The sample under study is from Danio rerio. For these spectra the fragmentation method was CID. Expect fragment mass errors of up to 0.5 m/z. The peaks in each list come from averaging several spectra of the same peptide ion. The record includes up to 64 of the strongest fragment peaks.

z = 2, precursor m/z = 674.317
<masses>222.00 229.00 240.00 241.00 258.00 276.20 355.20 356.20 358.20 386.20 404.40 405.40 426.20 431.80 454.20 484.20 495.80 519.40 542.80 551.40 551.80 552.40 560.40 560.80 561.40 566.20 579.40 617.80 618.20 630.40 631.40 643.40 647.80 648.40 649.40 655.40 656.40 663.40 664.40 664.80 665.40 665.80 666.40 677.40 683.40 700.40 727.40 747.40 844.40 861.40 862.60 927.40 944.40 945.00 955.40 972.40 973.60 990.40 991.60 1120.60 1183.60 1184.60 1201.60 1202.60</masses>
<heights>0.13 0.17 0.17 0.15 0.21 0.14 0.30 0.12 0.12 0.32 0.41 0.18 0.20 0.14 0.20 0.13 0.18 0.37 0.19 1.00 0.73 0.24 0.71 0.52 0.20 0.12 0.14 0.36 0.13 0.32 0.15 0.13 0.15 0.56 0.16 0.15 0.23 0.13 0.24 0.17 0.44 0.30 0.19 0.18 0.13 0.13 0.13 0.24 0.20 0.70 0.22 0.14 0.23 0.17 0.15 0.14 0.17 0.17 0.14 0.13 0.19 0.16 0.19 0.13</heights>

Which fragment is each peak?
276.20 y2; 404.40 y3; 519.40 y4; 648.40 y5; 747.40 y6; 861.40 y7; 990.40 y8; 495.80 y8^2; 560.40 y9^2; 617.80 y10^2; 229.00 b2; 358.20 b3; 700.40 b6; 944.40 b8; 1201.60 b10; 844.40 y7-NH3; 683.40 b6-NH3; 927.40 b8-NH3; 1183.60 b10-H2O; 665.40 precursor-H2O^2; 649.40 y5 iso1; 862.60 y7 iso1; 991.60 y8 iso1; 1184.60 b10-H2O iso1; 1202.60 b10 iso1

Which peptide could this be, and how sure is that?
{"LDEENVEDKEK": "high, 99%"}

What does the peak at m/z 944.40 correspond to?
mz=944.40; ion=b8; description=the first 8 residues (LDEENVED), charge 1+

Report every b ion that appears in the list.
b2, b3, b6, b8 and b10.

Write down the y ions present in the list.
y2, y3, y4, y5, y6, y7, y8, y9 and y10.